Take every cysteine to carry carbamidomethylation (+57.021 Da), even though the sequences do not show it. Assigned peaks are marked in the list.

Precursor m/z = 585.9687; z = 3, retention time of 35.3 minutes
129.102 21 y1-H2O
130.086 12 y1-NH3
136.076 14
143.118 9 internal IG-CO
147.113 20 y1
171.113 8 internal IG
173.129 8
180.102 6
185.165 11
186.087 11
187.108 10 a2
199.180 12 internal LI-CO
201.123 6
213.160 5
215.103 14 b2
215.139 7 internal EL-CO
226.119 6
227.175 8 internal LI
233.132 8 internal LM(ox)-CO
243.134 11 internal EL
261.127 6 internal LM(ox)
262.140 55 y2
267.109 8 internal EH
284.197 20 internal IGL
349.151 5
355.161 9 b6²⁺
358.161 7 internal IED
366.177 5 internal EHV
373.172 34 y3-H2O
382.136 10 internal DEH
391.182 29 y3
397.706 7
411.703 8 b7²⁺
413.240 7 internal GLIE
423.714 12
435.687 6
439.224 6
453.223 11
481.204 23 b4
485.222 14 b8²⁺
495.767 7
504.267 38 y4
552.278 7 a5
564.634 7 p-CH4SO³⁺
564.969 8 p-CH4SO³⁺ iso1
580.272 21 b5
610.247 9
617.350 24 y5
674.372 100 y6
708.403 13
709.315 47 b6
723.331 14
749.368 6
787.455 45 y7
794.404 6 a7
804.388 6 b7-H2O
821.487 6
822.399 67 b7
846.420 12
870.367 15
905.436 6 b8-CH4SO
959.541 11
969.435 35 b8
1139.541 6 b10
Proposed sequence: VDEHVELM(ox)IGLIEDK (99%)
Modified residues: oxidation on M8
Formula: C76H126N18O27S
Mass error: +4.7 ppm
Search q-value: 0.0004
Source protein: Coenzyme F420 hydrogenase subunit alpha (frhA, P19496)
Position in protein: 182-196
Taxon: Methanothermobacter thermautotrophicus
Precursor neutral mass: 1754.884 Da

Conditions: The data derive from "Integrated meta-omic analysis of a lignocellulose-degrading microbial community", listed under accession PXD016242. Sample conditions: organism: SEM1b microbial consortium (Ruminiclostridium thermocellum, Coprothermobacter proteolyticus, Methanothermobacter thermautotrophicus and others); material: cells from culture; medium: spruce cellulose medium; time: 38 h. The protease used was trypsin. For these measurements the instrument was Q Exactive and fragmentation was done by HCD.